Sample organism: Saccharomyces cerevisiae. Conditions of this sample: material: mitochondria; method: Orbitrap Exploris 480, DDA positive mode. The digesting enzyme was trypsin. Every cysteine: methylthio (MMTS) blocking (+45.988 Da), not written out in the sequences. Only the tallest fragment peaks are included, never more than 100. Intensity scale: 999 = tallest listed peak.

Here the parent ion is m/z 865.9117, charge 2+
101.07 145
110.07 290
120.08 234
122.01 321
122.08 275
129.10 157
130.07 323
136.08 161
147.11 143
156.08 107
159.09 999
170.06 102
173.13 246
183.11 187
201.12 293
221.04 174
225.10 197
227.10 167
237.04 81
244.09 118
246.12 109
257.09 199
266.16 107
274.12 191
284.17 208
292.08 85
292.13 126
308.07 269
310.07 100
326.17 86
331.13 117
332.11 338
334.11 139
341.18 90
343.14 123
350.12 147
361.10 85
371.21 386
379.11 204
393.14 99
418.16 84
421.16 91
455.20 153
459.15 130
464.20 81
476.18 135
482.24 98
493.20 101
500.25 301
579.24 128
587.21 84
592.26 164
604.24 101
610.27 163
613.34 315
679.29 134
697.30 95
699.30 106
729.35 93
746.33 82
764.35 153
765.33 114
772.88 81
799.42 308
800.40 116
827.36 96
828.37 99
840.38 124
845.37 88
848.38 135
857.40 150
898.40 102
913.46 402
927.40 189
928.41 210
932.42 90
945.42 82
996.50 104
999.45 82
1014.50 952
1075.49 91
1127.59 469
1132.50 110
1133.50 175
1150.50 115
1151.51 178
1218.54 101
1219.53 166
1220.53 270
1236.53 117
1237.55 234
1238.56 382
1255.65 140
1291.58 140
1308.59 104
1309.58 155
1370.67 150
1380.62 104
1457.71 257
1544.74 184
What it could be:
1. WSSDQLTNWLESHK - 99%
Modified residues: none
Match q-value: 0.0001
Source protein: Meiotic sister chromatid recombination protein 1 (MSC1, Q03104)
Taxon: Saccharomyces cerevisiae
Measured neutral mass: 1729.809 Da
Order taken from the database: none
Peak identities: 147.11 = y1 | 284.17 = y2 | 371.21 = y3 | 500.25 = y4 | 613.34 = y5 | 799.42 = y6 | 913.46 = y7 | 1014.50 = y8 | 1127.59 = y9 | 1255.65 = y10 | 1370.67 = y11 | 1457.71 = y12 | 729.35 = y12++ | 1544.74 = y13 | 772.88 = y13++ | 274.12 = b2 | 476.18 = b4 | 604.24 = b5 | 932.42 = b8 | 129.10 = y1-H2O | 266.16 = y2-H2O | 482.24 = y4-H2O | 996.50 = y8-H2O | 764.35 = y13-NH3++ | 343.14 = b3-H2O | 587.21 = b5-NH3 | 246.12 = a2 | 857.40 = prec-NH3++ | 331.13 = internal SDQ | 418.16 = internal SSDQ | 101.07 = imm(Q) | 110.07 = imm(H) | 159.09 = imm(W)